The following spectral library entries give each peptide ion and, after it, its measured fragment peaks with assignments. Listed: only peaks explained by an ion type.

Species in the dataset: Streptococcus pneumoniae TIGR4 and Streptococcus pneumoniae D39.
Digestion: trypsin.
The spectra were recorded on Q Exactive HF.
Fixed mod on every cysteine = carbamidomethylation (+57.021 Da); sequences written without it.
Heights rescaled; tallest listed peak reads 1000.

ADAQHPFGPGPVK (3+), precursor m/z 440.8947
110.072; 1000 (immonium H)
127.087; 27 (int(GP-CO))
129.102; 413 (y1-H2O)
130.088; 224 (y1-NH3)
147.113; 139 (y1)
155.082; 29 (int(GP))
159.076; 118 (a2)
235.118; 111 (int(HP))
246.182; 42 (y2)
343.232; 40 (y3)
363.178; 31 (int(QHP))
554.329; 71 (y6)
701.403; 41 (y7)
798.445; 142 (y8)
Estimated confidence: confident, 99%

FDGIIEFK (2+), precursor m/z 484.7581
86.097; 207 (immonium L/I)
120.081; 1000 (immonium F)
129.103; 98 (y1-H2O)
147.112; 86 (y1)
235.109; 111 (a2)
263.102; 60 (b2)
286.139; 106 (int(DGI))
294.179; 220 (y2)
320.125; 85 (b3)
405.215; 123 (y3-H2O)
423.225; 80 (y3)
Estimated confidence: confident, 99%

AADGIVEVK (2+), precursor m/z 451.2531
72.081; 308 (immonium V)
86.097; 422 (immonium L/I)
115.087; 1000 (a2)
143.082; 545 (b2)
147.114; 246 (y1)
187.072; 105 (int(AD))
229.120; 168 (int(VE))
246.181; 346 (y2)
286.142; 197 (int(DGI))
357.210; 217 (y3-H2O)
474.294; 239 (y4)
644.386; 98 (y6)
759.434; 101 (y7)
Estimated confidence: confident, 99%